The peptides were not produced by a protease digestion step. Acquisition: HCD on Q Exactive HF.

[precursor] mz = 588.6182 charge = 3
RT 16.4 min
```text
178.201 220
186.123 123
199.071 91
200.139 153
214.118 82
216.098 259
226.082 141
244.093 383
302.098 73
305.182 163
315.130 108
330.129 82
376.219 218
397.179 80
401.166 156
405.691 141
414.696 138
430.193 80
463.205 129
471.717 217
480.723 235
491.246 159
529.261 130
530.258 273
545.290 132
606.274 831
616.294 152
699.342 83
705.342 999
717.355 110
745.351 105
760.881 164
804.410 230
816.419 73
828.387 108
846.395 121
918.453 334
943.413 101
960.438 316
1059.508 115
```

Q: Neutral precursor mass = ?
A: 1762.833 Da, i.e. (m/z − 1.00728) × 3.

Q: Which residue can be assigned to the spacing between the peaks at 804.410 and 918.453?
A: The spacing comes out at 114.043. That corresponds to asparagine (N), residue mass 114.043.

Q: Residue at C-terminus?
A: Residue: alanine (A).

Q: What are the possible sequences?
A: {"NEAKSNTTNVVDDAKSA": "99%"}

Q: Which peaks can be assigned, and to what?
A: {"186.123": "int NV-CO", "200.139": "int AK", "214.118": "int NV", "216.098": "a2", "226.082": "b2-H2O", "244.093": "b2", "302.098": "int DDA", "305.182": "y3", "315.130": "b3", "330.129": "int VDD", "376.219": "y4", "401.166": "int VDDA", "414.696": "b8-H2O²⁺", "430.193": "int DDAK", "471.717": "b9-H2O²⁺", "480.723": "b9²⁺", "491.246": "y5", "530.258": "b5", "606.274": "y6", "705.342": "y7", "717.355": "a7", "745.351": "b7", "760.881": "y15²⁺", "804.410": "y8", "828.387": "b8-H2O", "846.395": "b8", "918.453": "y9", "943.413": "b9-NH3", "960.438": "b9", "1059.508": "b10"}

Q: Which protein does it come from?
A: Uncharacterized protein (LOC112272658, A0A2K1IX92), residues 207 to 223.

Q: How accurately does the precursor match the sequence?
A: The m/z calculates to 588.6184, so the error is -0.3 ppm.

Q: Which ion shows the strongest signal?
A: Identity of m/z 705.342: y7 - the last 7 residues (VDDAKSA), charge 1+.

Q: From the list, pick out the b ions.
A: b2, b3, b5, b7, b8, b9 and b10.